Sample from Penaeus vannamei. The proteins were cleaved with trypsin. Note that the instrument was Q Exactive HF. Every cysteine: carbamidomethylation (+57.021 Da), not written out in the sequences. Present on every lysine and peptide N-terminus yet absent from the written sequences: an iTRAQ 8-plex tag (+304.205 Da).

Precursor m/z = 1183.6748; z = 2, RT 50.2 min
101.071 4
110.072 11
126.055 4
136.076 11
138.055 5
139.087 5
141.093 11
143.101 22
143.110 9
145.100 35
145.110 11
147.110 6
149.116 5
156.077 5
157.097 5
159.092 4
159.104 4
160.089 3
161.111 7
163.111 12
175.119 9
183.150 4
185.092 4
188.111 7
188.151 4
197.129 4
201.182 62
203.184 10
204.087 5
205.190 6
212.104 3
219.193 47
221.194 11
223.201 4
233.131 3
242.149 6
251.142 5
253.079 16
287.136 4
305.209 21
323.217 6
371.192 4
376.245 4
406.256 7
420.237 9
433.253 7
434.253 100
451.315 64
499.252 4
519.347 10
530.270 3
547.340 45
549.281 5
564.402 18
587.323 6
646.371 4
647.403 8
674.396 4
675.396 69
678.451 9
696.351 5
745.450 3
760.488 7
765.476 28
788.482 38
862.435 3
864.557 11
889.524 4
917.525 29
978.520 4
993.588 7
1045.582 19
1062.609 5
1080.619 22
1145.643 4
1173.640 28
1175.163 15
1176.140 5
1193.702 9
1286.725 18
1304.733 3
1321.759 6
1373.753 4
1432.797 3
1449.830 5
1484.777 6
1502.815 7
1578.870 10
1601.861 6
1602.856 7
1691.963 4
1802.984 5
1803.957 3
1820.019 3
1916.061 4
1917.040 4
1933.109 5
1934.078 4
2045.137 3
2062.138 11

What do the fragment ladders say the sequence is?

The 2+ precursor ion, m/z 1183.6748, has neutral mass 2365.335 Da.

y ions, from the C-terminus, starting at water plus a proton (19.018):
y1 451.315: +432.297 = K(+304.21)
y2 564.402: +113.087 = L/I
y3 678.451: +114.049 = N
y4 765.476: +87.025 = S
y5 864.557: +99.081 = V
y6 993.588: +129.031 = E
y7 1080.619: +87.031 = S
y8 1193.702: +113.083 = L/I
y9 1321.759: +128.057 = Q
y10 1449.830: +128.071 = Q
y11 1578.870: +129.040 = E
y12 1691.963: +113.093 = L/I
y13 1820.019: +128.056 = Q
y14 1933.109: +113.090 = L/I
Last y ion to MH+: 433.23 = E with the terminal +304.21

b series read N-terminus first; origin at a proton (1.007):
b1 434.253: +433.246 = E with the terminal +304.21
b2 547.340: +113.087 = L/I
b3 675.396: +128.056 = Q
b4 788.482: +113.086 = L/I
b5 917.525: +129.043 = E
b6 1045.582: +128.057 = Q
b7 1173.640: +128.058 = Q
b8 1286.725: +113.085 = L/I
b9 1373.753: +87.028 = S
b10 1502.815: +129.062 = E

Peptide match EIQIEQQISEVSNLK; calc. mass 2365.331 Da. The steps do not tell L from I, so the letters chosen there are not shown by the ladders.

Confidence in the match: 99%
Peaks accounted for: y1 (451.315), y2 (564.402), y3 (678.451), y4 (765.476), y5 (864.557), y6 (993.588), y7 (1080.619), y8 (1193.702), y9 (1321.759), y10 (1449.830), y11 (1578.870), y12 (1691.963), y13 (1820.019), y14 (1933.109), b1 (434.253), b2 (547.340), b3 (675.396), b4 (788.482), b5 (917.525), b6 (1045.582), b7 (1173.640), b8 (1286.725), b9 (1373.753), b10 (1502.815), b11 (1601.861), y7-H2O (1062.609), y9-NH3 (1304.733), y10-NH3 (1432.797), y13-NH3 (1802.984), b10-H2O (1484.777), a1 (406.256), a2 (519.347), a3 (647.403), a4 (760.488), a5 (889.524), a7 (1145.643), parent-NH3^2 (1175.163), IQ internal (242.149), QIE internal (371.192), QIEQ internal (499.252), imm. Q (101.071), b11+i (1602.856)